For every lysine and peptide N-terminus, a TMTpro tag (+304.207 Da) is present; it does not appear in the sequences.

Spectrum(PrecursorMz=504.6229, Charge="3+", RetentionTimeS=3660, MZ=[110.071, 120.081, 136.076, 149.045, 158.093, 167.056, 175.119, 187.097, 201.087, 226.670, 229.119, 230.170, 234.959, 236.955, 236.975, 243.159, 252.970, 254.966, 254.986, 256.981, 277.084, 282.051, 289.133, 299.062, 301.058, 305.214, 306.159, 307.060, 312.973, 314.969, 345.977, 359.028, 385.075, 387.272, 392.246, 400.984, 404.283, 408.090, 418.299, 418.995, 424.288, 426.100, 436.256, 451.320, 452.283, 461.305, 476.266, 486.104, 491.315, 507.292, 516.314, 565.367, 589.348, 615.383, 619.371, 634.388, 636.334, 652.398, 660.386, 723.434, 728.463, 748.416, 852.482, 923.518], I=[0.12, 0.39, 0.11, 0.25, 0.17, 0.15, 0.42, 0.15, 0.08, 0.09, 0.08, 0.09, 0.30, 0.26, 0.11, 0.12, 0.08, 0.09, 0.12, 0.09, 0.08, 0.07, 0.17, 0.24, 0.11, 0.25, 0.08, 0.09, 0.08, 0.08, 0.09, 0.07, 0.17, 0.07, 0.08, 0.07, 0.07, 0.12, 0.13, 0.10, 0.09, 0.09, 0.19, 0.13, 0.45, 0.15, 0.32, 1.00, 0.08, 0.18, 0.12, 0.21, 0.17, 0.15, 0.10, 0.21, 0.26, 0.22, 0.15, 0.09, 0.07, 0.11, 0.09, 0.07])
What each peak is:
| m/z | ion |
|---|---|
| 120.081 | imm F |
| 158.093 | y1-NH3 |
| 175.119 | y1 |
| 289.133 | y2-NH3 |
| 305.214 | tag ion |
| 306.159 | y2 |
| 424.288 | a1 |
| 452.283 | b1 |
| 476.266 | y4 |
| 565.367 | b2 |
| 589.348 | y5 |
| 634.388 | b3-H2O |
| 652.398 | b3 |
| 660.386 | y6 |
| 723.434 | b4 |
| 852.482 | b5 |
| 923.518 | b6 |
Proposed peptides:
1. FLSAEAIGIMR: 0.99
Formula: C62[13C]7H115N15[15N]2O18S
Precursor mass error: -2.2 ppm
Cleavages seen: 9 of 10
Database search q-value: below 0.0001
Source protein: Serine/threonine-protein kinase N1 (PKN1, Q16512)
Location: 837-847
Organism: Homo sapiens
Measured neutral mass: 1510.847 Da
Order not fixed by the main ion series: G8-I9

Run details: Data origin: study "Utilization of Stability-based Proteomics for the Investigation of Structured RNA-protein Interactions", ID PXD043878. The sample material stems from Homo sapiens. Recorded for this sample: strain: LNCaP; material: nuclear lysate. For digestion, trypsin was used. Instrument = Orbitrap Exploris 480; fragmentation = HCD.